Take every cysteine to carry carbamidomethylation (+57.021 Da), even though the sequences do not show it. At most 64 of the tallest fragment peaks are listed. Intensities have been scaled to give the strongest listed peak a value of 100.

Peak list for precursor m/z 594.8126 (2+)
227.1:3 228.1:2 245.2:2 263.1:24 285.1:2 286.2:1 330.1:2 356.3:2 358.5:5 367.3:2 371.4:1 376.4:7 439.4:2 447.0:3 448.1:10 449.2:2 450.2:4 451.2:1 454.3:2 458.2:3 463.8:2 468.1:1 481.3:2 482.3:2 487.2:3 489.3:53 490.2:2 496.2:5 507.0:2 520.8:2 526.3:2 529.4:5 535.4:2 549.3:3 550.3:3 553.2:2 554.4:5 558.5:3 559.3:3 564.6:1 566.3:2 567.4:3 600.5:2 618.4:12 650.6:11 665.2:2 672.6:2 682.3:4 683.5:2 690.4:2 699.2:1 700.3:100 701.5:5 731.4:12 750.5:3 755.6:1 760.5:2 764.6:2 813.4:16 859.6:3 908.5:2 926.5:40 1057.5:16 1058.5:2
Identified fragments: y2 = 263.1; y4 = 489.3; y5 = 618.4; y6 = 731.4; b3 = 330.1; b4 = 458.2; b6 = 700.3; b7 = 813.4; b8 = 926.5; b9 = 1057.5; b5-H2O = 553.2; b6-H2O = 682.3; b8-H2O = 908.5; y4+i = 490.2; b6-H2O+i = 683.5; b6+i = 701.5; b9+i = 1058.5
Possible identities:
#1 DDVQLELIML, 99%
Modifications: none | Elemental formula: C52H89N11O18S | Monoisotopic mass: 1187.6108 Da | Precursor error: -0.1 ppm | Intensity explained: 69% | Residues whose order the peaks leave open: D1-V3

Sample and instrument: Source species: Schizosaccharomyces pombe OY26. Sample details: strain: oy26; material: whole cell lysate; extract: in-gel digest with AspN. The proteins had been digested by Asp-N. Precursors were fragmented using CID; instrument: LTQ Orbitrap Elite. Fragment masses are of low resolution, good to about 0.5 m/z.